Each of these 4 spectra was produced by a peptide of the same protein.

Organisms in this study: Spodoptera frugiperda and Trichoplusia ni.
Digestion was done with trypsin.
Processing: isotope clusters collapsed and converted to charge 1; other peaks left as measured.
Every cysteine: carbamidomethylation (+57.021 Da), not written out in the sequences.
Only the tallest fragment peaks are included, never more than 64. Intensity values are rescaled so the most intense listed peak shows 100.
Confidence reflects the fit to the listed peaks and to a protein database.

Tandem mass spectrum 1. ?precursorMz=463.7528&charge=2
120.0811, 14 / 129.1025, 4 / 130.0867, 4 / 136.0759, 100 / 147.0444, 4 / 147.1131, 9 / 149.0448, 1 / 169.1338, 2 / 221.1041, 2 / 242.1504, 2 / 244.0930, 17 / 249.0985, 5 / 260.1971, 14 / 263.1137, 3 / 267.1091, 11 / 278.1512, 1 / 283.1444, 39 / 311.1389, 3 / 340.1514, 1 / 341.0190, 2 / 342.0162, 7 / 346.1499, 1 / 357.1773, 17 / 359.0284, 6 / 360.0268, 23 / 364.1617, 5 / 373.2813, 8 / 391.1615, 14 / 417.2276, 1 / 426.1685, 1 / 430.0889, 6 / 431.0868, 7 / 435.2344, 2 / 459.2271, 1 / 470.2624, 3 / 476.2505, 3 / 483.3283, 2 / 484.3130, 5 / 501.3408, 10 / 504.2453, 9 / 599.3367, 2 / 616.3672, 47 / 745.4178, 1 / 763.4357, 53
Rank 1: YFDQLLK
Match confidence: almost certain, 99%
Other contenders: none in contention
Marked peaks:
120.0811, 14 = imm(F) / 129.1025, 4 = y1-H2O / 130.0867, 4 = y1-NH3 / 136.0759, 100 = imm(Y) / 147.0444, 4 = ? / 147.1131, 9 = y1 / 149.0448, 1 = ? / 169.1338, 2 = ? / 221.1041, 2 = ? / 242.1504, 2 = internal QL / 244.0930, 17 = internal DQ / 249.0985, 5 = ? / 260.1971, 14 = y2 / 263.1137, 3 = ? / 267.1091, 11 = ? / 278.1512, 1 = ? / 283.1444, 39 = a2 / 311.1389, 3 = b2 / 340.1514, 1 = ? / 341.0190, 2 = ? / 342.0162, 7 = ? / 346.1499, 1 = ? / 357.1773, 17 = internal DQL / 359.0284, 6 = ? / 360.0268, 23 = ? / 364.1617, 5 = ? / 373.2813, 8 = y3 / 391.1615, 14 = internal FDQ / 417.2276, 1 = ? / 426.1685, 1 = b3 / 430.0889, 6 = ? / 431.0868, 7 = ? / 435.2344, 2 = ? / 459.2271, 1 = ? / 470.2624, 3 = internal DQLL / 476.2505, 3 = ? / 483.3283, 2 = y4-H2O / 484.3130, 5 = y4-NH3 / 501.3408, 10 = y4 / 504.2453, 9 = internal FDQL / 599.3367, 2 = y5-NH3 / 616.3672, 47 = y5 / 745.4178, 1 = y6-H2O / 763.4357, 53 = y6

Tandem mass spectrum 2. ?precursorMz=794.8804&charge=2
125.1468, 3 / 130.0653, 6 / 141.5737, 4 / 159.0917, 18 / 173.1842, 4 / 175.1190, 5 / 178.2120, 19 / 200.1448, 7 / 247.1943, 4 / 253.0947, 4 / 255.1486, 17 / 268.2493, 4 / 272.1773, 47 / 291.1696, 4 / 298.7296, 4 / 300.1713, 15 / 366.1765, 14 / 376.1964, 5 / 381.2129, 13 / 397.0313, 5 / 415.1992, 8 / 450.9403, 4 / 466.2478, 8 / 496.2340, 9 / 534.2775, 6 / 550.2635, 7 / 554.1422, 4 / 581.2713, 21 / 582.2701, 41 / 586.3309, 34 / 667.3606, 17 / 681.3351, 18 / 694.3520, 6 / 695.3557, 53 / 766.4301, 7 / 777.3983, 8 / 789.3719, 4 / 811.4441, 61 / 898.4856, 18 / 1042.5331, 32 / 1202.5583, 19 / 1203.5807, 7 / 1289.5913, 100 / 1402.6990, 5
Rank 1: WLSCGSSPQPLSNR
Match confidence: almost certain, 99%
Other contenders: none in contention
Marked peaks:
125.1468, 3 = ? / 130.0653, 6 = ? / 141.5737, 4 = ? / 159.0917, 18 = imm(W) / 173.1842, 4 = ? / 175.1190, 5 = y1 / 178.2120, 19 = ? / 200.1448, 7 = ? / 247.1943, 4 = ? / 253.0947, 4 = ? / 255.1486, 17 = ? / 268.2493, 4 = ? / 272.1773, 47 = a2 / 291.1696, 4 = ? / 298.7296, 4 = ? / 300.1713, 15 = b2 / 366.1765, 14 = ? / 376.1964, 5 = y3 / 381.2129, 13 = ? / 397.0313, 5 = ? / 415.1992, 8 = ? / 450.9403, 4 = ? / 466.2478, 8 = ? / 496.2340, 9 = ? / 534.2775, 6 = ? / 550.2635, 7 = ? / 554.1422, 4 = ? / 581.2713, 21 = ? / 582.2701, 41 = ? / 586.3309, 34 = y5 / 667.3606, 17 = ? / 681.3351, 18 = ? / 694.3520, 6 = ? / 695.3557, 53 = ? / 766.4301, 7 = ? / 777.3983, 8 = ? / 789.3719, 4 = ? / 811.4441, 61 = y7 / 898.4856, 18 = y8 / 1042.5331, 32 = y10 / 1202.5583, 19 = y11 / 1203.5807, 7 = ? / 1289.5913, 100 = y12 / 1402.6990, 5 = ?

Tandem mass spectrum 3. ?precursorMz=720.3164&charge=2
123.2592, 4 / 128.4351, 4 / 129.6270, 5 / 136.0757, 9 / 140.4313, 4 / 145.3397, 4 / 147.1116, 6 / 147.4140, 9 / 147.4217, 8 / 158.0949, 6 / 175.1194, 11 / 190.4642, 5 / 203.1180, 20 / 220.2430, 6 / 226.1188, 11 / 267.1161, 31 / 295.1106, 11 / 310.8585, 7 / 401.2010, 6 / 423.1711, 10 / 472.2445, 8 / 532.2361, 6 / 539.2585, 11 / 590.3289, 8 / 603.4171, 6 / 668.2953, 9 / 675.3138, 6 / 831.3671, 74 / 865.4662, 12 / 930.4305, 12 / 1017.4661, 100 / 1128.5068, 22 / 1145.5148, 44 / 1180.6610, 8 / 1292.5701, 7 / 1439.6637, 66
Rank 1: M[Oxidation]FQSVYENYSR
Match confidence: almost certain, 99%
Other contenders: none in contention
Marked peaks:
123.2592, 4 = ? / 128.4351, 4 = ? / 129.6270, 5 = ? / 136.0757, 9 = imm(Y) / 140.4313, 4 = ? / 145.3397, 4 = ? / 147.1116, 6 = ? / 147.4140, 9 = ? / 147.4217, 8 = ? / 158.0949, 6 = y1-NH3 / 175.1194, 11 = y1 / 190.4642, 5 = ? / 203.1180, 20 = ? / 220.2430, 6 = ? / 226.1188, 11 = ? / 267.1161, 31 = a2 / 295.1106, 11 = b2 / 310.8585, 7 = ? / 401.2010, 6 = ? / 423.1711, 10 = b3 / 472.2445, 8 = ? / 532.2361, 6 = ? / 539.2585, 11 = y4 / 590.3289, 8 = ? / 603.4171, 6 = ? / 668.2953, 9 = y5 / 675.3138, 6 = ? / 831.3671, 74 = y6 / 865.4662, 12 = ? / 930.4305, 12 = y7 / 1017.4661, 100 = y8 / 1128.5068, 22 = y9-NH3 / 1145.5148, 44 = y9 / 1180.6610, 8 = ? / 1292.5701, 7 = y10 / 1439.6637, 66 = ?

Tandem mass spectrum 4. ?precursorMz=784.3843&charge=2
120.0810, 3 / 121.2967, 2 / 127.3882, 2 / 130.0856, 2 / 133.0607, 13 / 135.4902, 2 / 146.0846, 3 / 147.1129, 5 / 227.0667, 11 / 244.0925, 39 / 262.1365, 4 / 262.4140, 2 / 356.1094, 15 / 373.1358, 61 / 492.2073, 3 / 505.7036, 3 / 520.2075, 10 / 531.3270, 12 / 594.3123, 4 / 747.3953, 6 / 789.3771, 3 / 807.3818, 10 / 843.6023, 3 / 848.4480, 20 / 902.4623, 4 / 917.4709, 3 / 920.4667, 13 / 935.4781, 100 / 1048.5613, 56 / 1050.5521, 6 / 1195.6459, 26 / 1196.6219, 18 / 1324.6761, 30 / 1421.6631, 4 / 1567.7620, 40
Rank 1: DQEFLSTTDRLDK
Match confidence: almost certain, 99%
Other contenders: none in contention
Marked peaks:
120.0810, 3 = imm(F) / 121.2967, 2 = ? / 127.3882, 2 = ? / 130.0856, 2 = y1-NH3 / 133.0607, 13 = ? / 135.4902, 2 = ? / 146.0846, 3 = ? / 147.1129, 5 = y1 / 227.0667, 11 = b2-NH3 / 244.0925, 39 = b2 / 262.1365, 4 = y2 / 262.4140, 2 = ? / 356.1094, 15 = b3-NH3 / 373.1358, 61 = b3 / 492.2073, 3 = a4 / 505.7036, 3 = ? / 520.2075, 10 = b4 / 531.3270, 12 = y4 / 594.3123, 4 = ? / 747.3953, 6 = y6 / 789.3771, 3 = ? / 807.3818, 10 = ? / 843.6023, 3 = ? / 848.4480, 20 = y7 / 902.4623, 4 = ? / 917.4709, 3 = y8-H2O / 920.4667, 13 = ? / 935.4781, 100 = y8 / 1048.5613, 56 = y9 / 1050.5521, 6 = ? / 1195.6459, 26 = y10 / 1196.6219, 18 = ? / 1324.6761, 30 = y11 / 1421.6631, 4 = b12 / 1567.7620, 40 = parent

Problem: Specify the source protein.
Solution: DNA primase (LOC113504498, A0A7E5WR47, Trichoplusia ni).

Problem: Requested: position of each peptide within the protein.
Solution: WLSCGSSPQPLSNR (30-43), YFDQLLK (219-225), DQEFLSTTDRLDK (226-238), MFQSVYENYSR (269-279).

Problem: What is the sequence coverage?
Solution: Covered: 45 of 399 residues = 11%.